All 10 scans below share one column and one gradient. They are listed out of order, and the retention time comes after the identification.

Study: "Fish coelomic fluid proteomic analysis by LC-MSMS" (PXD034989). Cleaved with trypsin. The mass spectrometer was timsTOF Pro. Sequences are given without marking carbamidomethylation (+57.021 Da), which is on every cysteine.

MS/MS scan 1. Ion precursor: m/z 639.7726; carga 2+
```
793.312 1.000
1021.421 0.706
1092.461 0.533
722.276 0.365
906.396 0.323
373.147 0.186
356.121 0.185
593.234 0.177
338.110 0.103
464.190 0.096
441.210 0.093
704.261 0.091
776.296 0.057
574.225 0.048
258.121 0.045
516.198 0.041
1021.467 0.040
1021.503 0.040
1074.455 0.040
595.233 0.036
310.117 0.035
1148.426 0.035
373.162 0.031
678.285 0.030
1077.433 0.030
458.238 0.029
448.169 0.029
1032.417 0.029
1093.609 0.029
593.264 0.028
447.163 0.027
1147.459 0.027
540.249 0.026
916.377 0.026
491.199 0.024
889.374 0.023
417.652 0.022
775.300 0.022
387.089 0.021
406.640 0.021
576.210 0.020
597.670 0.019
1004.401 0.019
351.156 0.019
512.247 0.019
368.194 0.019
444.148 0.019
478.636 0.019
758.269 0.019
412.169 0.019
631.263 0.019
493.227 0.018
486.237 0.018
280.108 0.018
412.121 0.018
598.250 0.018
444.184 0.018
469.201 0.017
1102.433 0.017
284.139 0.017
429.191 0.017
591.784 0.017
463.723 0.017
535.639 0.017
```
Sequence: WADIAEECER
ID confidence: 0.99
Interpreted peaks:
  258.121 b2+
  373.147 b3+
  447.163 y3-NH3+
  458.238 a4+
  464.190 y3+
  486.237 b4+
  576.210 y4-NH3+
  593.234 y4+
  631.263 prec-NH3++
  704.261 y5-H2O+
  722.276 y5+
  775.300 y6-H2O+
  776.296 y6-NH3+
  793.312 y6+
  889.374 y7-NH3+
  906.396 y7+
  1004.401 y8-NH3+
  1021.421 y8+
  1074.455 y9-H2O+
  1092.461 y9+
RT (min): 35.2

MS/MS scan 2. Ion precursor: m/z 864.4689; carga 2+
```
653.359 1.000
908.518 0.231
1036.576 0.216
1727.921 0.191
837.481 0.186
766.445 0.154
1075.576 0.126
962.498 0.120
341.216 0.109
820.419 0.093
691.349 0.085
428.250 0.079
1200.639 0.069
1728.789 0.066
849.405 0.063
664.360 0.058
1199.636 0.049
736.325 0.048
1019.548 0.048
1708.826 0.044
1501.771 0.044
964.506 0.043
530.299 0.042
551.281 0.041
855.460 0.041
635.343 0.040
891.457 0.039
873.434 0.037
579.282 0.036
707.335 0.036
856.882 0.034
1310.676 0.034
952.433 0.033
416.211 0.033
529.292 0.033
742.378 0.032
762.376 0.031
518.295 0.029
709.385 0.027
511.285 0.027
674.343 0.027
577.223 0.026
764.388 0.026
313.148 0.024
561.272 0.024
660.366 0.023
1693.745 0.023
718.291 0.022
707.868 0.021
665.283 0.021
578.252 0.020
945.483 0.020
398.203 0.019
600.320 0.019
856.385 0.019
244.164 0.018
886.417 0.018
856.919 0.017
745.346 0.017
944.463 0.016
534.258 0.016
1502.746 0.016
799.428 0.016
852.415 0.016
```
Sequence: LLSSQYQAAIPQSPPK
ID confidence: 0.99
Interpreted peaks:
  244.164 y2+
  313.148 internal PQS
  341.216 y3+
  416.211 internal LSSQ
  428.250 y4+
  511.285 b5-H2O+
  529.292 b5+
  600.320 y11++
  635.343 y6-H2O+
  653.359 y6+
  664.360 y12++
  674.343 b6-H2O+
  707.868 y13++
  742.378 y14-H2O++
  766.445 y7+
  820.419 b7+
  837.481 y8+
  855.460 prec-H2O++
  873.434 b8-H2O+
  891.457 b8+
  908.518 y9+
  962.498 b9+
  1019.548 y10-NH3+
  1036.576 y10+
  1075.576 b10+
  1199.636 y11+
  1200.639 y11+ iso1
  1310.676 y12-NH3+
  1501.771 y14+
  1727.921 prec+
RT (min): 51.5

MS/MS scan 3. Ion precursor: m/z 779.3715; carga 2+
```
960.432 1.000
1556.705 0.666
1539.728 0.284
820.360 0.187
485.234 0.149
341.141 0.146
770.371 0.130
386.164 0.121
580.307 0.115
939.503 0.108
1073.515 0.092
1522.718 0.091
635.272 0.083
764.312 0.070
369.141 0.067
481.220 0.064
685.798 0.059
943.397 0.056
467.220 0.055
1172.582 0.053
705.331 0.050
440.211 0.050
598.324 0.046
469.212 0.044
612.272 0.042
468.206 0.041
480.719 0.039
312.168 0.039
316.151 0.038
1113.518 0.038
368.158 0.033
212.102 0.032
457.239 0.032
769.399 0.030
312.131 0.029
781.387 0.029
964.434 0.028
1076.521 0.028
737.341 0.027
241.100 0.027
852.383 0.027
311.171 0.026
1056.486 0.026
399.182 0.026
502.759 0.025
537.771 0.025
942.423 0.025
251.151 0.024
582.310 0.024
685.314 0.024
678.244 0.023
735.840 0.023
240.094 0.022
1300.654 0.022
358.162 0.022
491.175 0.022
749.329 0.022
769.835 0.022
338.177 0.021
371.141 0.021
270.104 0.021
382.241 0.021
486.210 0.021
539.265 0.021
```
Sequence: QEGAVIPVECHYR
ID confidence: 0.99
Interpreted peaks:
  240.094 b2-H2O+
  338.177 y2+
  368.158 b4-H2O+
  369.141 b4-NH3+
  386.164 b4+
  457.239 a5+
  467.220 b5-H2O+
  468.206 b5-NH3+
  480.719 y7++
  485.234 b5+
  580.307 b6-H2O+
  598.324 b6+
  635.272 y4+
  764.312 y5+
  770.371 prec-H2O++
  942.423 y7-H2O+
  943.397 y7-NH3+
  960.432 y7+
  1056.486 y8-NH3+
  1073.515 y8+
  1172.582 y9+
  1300.654 y11+
RT (min): 33.0

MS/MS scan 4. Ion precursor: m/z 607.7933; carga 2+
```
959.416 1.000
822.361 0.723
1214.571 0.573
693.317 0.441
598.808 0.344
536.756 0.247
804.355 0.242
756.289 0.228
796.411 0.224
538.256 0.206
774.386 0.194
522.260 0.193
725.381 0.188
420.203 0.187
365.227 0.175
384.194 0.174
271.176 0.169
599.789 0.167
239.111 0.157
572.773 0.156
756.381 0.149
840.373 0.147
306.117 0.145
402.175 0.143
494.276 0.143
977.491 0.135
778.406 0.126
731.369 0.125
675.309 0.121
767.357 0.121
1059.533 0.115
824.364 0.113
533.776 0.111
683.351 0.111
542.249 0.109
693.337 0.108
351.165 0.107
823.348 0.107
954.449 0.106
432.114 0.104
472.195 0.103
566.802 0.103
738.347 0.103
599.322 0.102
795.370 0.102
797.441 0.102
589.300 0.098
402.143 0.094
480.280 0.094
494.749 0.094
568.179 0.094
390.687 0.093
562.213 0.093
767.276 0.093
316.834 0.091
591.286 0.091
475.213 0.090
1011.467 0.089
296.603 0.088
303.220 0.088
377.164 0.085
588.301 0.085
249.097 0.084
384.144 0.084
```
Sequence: AAIHESWTDGK
ID confidence: 0.99
Interpreted peaks:
  420.203 y4+
  522.260 b5+
  536.756 y9++
  591.286 b6-H2O+
  675.309 y6-H2O+
  693.317 y6+
  795.370 b7+
  804.355 y7-H2O+
  822.361 y7+
  959.416 y8+
  1011.467 b9+
  1214.571 prec+
RT (min): 18.4

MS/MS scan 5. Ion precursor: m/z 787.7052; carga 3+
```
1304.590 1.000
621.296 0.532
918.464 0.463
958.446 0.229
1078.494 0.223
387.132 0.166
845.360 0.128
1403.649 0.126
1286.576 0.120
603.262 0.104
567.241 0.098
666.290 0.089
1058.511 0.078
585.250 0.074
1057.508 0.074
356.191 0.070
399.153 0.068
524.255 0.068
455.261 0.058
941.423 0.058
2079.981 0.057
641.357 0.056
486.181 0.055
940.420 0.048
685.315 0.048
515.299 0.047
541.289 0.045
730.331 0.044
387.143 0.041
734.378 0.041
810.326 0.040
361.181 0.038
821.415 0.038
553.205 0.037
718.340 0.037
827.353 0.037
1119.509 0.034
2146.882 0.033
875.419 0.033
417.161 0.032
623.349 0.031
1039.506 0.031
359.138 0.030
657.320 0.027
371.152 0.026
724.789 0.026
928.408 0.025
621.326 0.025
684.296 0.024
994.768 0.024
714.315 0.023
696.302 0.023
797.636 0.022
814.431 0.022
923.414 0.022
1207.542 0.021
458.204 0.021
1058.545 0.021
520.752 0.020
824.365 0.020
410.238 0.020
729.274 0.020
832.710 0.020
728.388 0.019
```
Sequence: DDSVSVQNIVPECPSIPYGER
ID confidence: 0.99
Interpreted peaks:
  356.191 internal QNI
  361.181 y3+
  387.132 internal PEC
  399.153 b4-H2O+
  417.161 b4+
  455.261 internal VQNI
  458.204 internal CPSI
  486.181 b5-H2O+
  585.250 b6-H2O+
  603.262 b6+
  621.296 y5+
  684.296 internal PECPSI
  734.378 y6+
  821.415 y7+
  827.353 b8-H2O+
  845.360 b8+
  918.464 y8+
  940.420 b9-H2O+
  941.423 b9-NH3+
  958.446 b9+
  1039.506 b10-H2O+
  1057.508 b10+
  1058.511 b10+ iso1
  1078.494 y9+
  1207.542 y10+
  1286.576 y11-H2O+
  1304.590 y11+
  1403.649 y12+
RT (min): 75.5

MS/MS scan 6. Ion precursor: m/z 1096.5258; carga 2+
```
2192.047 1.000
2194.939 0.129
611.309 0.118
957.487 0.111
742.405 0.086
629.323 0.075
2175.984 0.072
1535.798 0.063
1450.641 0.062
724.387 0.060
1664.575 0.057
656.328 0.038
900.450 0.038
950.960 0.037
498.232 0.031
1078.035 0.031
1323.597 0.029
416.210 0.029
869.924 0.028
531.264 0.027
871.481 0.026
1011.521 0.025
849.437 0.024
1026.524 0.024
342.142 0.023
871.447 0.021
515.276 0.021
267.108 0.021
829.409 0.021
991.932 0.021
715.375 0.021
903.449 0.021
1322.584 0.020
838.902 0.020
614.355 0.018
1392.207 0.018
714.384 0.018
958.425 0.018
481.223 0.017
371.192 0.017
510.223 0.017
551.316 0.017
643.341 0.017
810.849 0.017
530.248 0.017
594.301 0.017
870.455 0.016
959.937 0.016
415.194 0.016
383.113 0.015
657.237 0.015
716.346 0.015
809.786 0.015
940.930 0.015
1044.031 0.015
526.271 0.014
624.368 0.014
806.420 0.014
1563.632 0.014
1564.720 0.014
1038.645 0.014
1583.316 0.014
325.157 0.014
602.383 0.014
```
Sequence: VNNSTILGASGDYADYQYLK
ID confidence: 0.99
Interpreted peaks:
  415.194 b4+
  416.210 internal NSTI
  498.232 b5-H2O+
  551.316 y4+
  611.309 b6-H2O+
  629.323 b6+
  714.384 y5+
  724.387 b7-H2O+
  742.405 b7+
  829.409 y6+
  838.902 y15++
  870.455 b9+
  900.450 y7+
  957.487 b10+
  1322.584 y11+
  1323.597 y11+ iso1
  1450.641 y13+
  2192.047 prec+
RT (min): 70.1

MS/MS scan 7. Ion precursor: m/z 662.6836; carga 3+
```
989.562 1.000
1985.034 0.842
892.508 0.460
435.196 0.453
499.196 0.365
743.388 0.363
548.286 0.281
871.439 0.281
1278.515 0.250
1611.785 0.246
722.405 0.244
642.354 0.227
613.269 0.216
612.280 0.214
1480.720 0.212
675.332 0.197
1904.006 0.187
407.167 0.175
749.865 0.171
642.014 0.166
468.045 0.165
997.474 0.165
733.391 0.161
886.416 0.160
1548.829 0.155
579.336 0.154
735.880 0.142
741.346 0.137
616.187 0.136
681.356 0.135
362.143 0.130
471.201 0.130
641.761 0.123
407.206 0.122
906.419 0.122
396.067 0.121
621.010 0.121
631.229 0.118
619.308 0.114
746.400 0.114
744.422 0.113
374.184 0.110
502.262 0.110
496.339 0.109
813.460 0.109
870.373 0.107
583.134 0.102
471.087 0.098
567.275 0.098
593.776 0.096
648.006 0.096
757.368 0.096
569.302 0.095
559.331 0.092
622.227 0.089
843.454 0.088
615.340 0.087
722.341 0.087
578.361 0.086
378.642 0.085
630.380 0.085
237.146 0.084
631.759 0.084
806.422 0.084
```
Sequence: M(+15.99)DVHIQEKPGISFLEVK
ID confidence: 0.99
Interpreted peaks:
  362.143 b3+
  435.196 b7++
  471.201 a4+
  499.196 b4+
  502.262 internal PGISF
  559.331 y10++
  567.275 b10-H2O++
  612.280 b5+
  615.340 y11-NH3++
  722.405 y6+
  741.346 b13-NH3++
  744.422 y13++
  749.865 b13++
  806.422 b14++
  892.508 y8+
  989.562 y9+
  997.474 b8+
  1480.720 b13-H2O+
RT (min): 57.4

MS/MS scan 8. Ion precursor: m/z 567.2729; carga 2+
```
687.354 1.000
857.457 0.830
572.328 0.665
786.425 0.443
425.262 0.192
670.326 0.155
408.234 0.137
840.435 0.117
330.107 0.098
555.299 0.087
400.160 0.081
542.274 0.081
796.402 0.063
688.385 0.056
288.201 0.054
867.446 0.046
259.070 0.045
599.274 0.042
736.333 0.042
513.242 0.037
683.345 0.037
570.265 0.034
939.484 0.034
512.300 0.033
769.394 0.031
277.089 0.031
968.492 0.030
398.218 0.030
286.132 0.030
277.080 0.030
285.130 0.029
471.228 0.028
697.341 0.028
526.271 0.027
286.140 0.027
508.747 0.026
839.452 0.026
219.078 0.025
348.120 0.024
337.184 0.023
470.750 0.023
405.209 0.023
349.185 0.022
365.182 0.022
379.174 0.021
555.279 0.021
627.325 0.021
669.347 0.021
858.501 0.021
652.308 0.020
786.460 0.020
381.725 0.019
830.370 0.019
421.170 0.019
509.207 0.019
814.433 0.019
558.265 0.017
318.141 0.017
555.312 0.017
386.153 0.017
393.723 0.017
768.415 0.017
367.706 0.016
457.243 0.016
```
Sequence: EM(+15.99)AVDFHLR
ID confidence: 0.99
Interpreted peaks:
  219.078 internal M(+15.99)A
  259.070 b2-H2O+
  277.089 b2+
  286.140 internal AVD
  288.201 y2+
  330.107 b3-H2O+
  348.120 b3+
  393.723 y6++
  398.218 internal FHL
  400.160 internal DFH
  408.234 y3-NH3+
  425.262 y3+
  513.242 internal DFHL
  555.299 y4-NH3+
  558.265 prec-H2O++
  572.328 y4+
  669.347 y5-H2O+
  670.326 y5-NH3+
  687.354 y5+
  768.415 y6-H2O+
  769.394 y6-NH3+
  786.425 y6+
  839.452 y7-H2O+
  840.435 y7-NH3+
  857.457 y7+
RT (min): 34.2

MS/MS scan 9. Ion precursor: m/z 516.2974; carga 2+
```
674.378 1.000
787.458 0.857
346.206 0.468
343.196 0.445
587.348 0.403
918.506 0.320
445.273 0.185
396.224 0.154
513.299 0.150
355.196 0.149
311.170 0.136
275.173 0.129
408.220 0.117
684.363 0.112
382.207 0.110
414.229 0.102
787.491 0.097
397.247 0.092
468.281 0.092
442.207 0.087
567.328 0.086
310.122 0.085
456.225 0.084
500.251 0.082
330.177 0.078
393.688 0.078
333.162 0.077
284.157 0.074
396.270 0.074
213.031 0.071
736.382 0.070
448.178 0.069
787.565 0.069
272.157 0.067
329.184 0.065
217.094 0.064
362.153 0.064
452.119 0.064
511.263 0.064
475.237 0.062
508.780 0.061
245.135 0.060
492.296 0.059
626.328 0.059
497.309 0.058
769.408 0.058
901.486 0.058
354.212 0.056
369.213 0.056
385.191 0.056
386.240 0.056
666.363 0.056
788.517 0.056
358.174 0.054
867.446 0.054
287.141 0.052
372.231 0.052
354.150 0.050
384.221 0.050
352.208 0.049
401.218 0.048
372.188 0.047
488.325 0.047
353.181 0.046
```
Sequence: LMLSAAVAAGK
ID confidence: 0.99
Interpreted peaks:
  245.135 b2+
  272.157 internal LSA
  275.173 y3+
  329.184 y4-NH3+
  343.196 internal LSAA
  346.206 y4+
  445.273 y5+
  587.348 y7+
  674.378 y8+
  787.458 y9+
  901.486 y10-NH3+
  918.506 y10+
RT (min): 43.6

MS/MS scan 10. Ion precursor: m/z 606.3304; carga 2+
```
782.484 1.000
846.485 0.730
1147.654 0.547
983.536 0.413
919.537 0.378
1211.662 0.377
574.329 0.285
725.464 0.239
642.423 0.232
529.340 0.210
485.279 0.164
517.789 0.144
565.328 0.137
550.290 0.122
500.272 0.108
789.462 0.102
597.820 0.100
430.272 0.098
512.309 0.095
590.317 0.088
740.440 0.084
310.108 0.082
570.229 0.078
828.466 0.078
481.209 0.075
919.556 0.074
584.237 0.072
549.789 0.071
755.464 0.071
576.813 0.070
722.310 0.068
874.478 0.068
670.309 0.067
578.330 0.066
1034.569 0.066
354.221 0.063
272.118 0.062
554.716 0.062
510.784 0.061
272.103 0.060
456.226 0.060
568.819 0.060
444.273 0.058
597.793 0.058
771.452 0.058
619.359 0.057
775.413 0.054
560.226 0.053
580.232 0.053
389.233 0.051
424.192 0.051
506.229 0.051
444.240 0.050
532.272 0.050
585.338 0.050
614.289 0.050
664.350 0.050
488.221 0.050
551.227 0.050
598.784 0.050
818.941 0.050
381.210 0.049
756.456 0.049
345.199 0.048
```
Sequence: LDHGM(+15.99)IVGVVR
ID confidence: 0.99
Interpreted peaks:
  430.272 y4+
  506.229 b5-CH4SO+
  512.309 y5-NH3+
  517.789 y10-CH4SO++
  529.340 y5+
  549.789 y10++
  570.229 b5+
  574.329 prec-CH4SO++
  597.820 prec-NH3++
  642.423 y6+
  725.464 y7-CH4SO+
  782.484 y8-CH4SO+
  789.462 y7+
  846.485 y8+
  919.537 y9-CH4SO+
  983.536 y9+
  1034.569 y10-CH4SO+
RT (min): 29.0